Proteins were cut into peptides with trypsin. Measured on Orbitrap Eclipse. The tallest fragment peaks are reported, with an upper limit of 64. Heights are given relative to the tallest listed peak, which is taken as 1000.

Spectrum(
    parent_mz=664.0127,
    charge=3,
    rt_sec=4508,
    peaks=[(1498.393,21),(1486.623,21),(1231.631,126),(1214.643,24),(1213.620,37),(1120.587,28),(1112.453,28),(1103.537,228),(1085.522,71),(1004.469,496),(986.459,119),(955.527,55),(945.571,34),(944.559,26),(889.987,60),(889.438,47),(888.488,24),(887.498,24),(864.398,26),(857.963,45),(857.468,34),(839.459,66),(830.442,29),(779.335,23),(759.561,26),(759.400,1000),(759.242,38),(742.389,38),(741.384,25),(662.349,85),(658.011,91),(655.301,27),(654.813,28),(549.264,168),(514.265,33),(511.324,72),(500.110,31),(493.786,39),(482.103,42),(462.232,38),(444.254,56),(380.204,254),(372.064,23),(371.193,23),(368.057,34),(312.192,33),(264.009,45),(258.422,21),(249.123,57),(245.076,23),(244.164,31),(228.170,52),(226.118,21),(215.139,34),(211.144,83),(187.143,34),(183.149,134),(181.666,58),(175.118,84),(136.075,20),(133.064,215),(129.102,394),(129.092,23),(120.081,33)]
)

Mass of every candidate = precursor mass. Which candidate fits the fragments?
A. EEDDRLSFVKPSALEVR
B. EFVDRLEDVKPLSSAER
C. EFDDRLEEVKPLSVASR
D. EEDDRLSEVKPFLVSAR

EFVDRLEDVKPLSSAER, candidate B. Tally of matched b and y ions: 1 for A, 14 for B, 2 for C and 1 for D.

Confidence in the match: 99%
Assignments:
imm(F)	120.081
y1	175.118
internal PL-CO	183.149
internal PL	211.144
internal VK	228.170
internal ED	245.076
a2	249.123
y7++	380.204
y8++	444.254
y4	462.232
y9++	493.786
internal DRLE	514.265
y5	549.264
parent-H2O+++	658.011
y6	662.349
y7-H2O	741.384
b6-H2O	742.389
y7	759.400
y15++	857.468
y15++ 13C	857.963
y8	887.498
b7	889.438
b8-H2O	986.459
b8	1004.469
b9-H2O	1085.522
b9	1103.537
b10-H2O	1213.620
b10	1231.631